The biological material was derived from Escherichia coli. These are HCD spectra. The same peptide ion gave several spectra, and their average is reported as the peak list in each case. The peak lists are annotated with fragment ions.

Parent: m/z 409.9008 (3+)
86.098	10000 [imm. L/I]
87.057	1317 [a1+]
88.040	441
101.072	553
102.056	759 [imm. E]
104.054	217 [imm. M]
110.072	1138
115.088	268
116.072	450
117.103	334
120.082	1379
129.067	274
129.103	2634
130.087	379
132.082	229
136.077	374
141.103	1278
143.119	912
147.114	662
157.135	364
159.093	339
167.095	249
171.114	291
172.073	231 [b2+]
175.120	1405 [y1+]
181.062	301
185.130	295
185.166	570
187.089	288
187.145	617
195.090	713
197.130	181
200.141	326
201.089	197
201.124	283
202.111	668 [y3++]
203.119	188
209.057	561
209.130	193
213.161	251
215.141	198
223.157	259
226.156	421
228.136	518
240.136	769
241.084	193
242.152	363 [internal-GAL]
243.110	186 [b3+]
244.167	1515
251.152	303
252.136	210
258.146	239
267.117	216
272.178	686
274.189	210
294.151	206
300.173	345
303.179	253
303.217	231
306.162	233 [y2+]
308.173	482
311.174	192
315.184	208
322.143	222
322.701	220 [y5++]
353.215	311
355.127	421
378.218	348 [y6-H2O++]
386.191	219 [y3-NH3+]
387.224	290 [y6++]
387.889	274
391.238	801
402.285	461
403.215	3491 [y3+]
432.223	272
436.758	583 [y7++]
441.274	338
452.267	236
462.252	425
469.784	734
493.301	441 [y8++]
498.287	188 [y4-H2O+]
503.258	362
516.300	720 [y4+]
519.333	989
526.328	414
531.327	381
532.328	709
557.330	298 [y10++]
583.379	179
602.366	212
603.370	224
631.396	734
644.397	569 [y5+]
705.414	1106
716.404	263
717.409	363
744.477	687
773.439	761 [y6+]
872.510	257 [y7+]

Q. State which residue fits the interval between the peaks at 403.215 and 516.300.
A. Peak-to-peak difference 113.085; matches leucine or isoleucine (L/I), residue mass 113.084.

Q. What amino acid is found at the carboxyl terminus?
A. Arginine, i.e. R.

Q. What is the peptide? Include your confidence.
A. NGALVEKIPMR
How sure: very high

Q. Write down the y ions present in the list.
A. y1, y2, y3, y4, y5, y6, y7, y8 and y10.

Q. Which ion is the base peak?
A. m/z 86.098 = imm. L/I; the immonium ion of leucine or isoleucine.

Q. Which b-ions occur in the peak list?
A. b2 and b3.